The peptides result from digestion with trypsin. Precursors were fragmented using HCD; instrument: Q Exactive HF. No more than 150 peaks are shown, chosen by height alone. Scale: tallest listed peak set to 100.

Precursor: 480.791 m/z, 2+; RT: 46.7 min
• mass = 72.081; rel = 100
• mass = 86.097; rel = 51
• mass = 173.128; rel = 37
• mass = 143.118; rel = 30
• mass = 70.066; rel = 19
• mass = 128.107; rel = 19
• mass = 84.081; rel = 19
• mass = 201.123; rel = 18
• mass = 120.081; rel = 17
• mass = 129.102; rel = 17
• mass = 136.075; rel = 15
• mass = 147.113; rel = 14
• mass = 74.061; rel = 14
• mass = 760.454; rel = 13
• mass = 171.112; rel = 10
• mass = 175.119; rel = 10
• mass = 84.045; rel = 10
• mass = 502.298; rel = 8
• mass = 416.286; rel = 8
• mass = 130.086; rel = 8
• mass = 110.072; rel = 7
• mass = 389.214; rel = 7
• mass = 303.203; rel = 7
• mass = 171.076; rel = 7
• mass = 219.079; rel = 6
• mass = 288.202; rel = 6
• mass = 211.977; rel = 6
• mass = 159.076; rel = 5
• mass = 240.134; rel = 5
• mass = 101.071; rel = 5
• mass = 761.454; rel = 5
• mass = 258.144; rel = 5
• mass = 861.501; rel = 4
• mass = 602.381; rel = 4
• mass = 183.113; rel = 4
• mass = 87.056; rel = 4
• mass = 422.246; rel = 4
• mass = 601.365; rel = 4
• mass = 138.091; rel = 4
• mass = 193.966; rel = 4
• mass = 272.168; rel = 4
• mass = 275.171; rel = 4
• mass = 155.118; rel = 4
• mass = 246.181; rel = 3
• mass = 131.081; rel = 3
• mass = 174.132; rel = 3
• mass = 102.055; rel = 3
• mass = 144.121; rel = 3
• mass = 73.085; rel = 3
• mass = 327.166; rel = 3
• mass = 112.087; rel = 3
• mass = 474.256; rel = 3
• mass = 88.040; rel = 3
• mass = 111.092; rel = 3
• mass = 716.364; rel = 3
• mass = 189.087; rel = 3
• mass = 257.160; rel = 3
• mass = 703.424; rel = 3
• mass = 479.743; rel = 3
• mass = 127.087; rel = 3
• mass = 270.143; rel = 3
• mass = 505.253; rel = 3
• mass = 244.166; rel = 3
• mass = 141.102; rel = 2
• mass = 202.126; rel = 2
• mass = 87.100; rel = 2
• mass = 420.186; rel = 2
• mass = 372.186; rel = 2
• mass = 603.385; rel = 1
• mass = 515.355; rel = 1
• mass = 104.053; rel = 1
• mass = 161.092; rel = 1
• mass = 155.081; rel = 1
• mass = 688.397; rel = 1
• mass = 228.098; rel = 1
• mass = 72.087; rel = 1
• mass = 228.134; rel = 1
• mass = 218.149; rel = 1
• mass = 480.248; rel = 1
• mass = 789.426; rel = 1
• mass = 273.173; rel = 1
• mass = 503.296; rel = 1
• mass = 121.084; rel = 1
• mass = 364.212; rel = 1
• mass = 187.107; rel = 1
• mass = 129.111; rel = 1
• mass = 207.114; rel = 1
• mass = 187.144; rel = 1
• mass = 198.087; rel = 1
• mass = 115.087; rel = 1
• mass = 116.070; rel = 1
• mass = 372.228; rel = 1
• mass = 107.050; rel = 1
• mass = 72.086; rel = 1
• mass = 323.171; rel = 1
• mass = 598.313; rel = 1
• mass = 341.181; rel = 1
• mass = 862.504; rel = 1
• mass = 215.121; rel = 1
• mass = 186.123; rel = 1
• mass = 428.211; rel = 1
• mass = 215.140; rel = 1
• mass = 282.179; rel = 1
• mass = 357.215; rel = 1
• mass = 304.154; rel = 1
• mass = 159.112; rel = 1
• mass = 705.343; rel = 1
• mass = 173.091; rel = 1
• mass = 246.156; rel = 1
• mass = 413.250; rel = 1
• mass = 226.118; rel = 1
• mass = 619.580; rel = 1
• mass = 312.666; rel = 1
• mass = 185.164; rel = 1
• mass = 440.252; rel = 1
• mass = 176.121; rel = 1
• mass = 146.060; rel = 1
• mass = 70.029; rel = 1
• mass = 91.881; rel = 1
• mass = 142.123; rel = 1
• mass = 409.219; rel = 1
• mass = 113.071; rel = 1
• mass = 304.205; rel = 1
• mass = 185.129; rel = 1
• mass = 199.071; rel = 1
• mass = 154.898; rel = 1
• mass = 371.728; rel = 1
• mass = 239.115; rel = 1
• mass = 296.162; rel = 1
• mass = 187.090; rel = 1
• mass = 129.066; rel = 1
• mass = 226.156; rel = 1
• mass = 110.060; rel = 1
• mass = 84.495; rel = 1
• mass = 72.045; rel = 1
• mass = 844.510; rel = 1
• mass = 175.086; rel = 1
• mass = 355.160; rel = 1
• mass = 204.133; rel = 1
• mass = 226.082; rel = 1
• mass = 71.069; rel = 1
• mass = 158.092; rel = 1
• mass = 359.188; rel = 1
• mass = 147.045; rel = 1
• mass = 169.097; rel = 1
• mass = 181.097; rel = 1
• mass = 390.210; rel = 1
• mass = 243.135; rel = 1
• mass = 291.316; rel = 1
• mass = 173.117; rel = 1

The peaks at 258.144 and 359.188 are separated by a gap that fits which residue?
The two peaks differ by 101.044; this matches threonine (T), residue mass 101.048.

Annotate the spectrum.
* 72.08 = imm V
* 73.09 = imm V+i
* 74.06 = imm T
* 84.08 = imm K-NH3
* 86.10 = imm L/I
* 87.10 = imm L/I+i
* 129.10 = y1-H2O
* 130.09 = y1-NH3
* 131.08 = int(TG-CO)
* 143.12 = int(LG-CO)
* 144.12 = int(LG-CO)+i
* 147.11 = y1
* 159.08 = int(TG)
* 159.11 = int(SV-CO)
* 161.09 = int(TS-CO)
* 169.10 = int(SV-H2O)
* 171.08 = int(TS-H2O)
* 171.11 = int(LG)
* 173.13 = a2
* 174.13 = a2+i
* 183.11 = b2-H2O
* 187.11 = int(SV)
* 189.09 = int(TS)
* 201.12 = b2
* 202.13 = b2+i
* 240.13 = b3-H2O
* 246.18 = y2
* 258.14 = b3
* 303.20 = y3
* 304.21 = y3+i
* 341.18 = b4-H2O
* 357.22 = int(SVLG)
* 359.19 = b4
* 371.73 = y8-H2O²⁺
* 416.29 = y4
* 422.25 = y9-H2O²⁺
* 428.21 = b5-H2O
* 515.36 = y5
* 602.38 = y6
* 603.39 = y6+i
* 760.45 = y8
* 761.45 = y8+i
* 861.50 = y9
* 862.50 = y9+i

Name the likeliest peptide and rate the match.
1. VTGTSVLGVK, 99%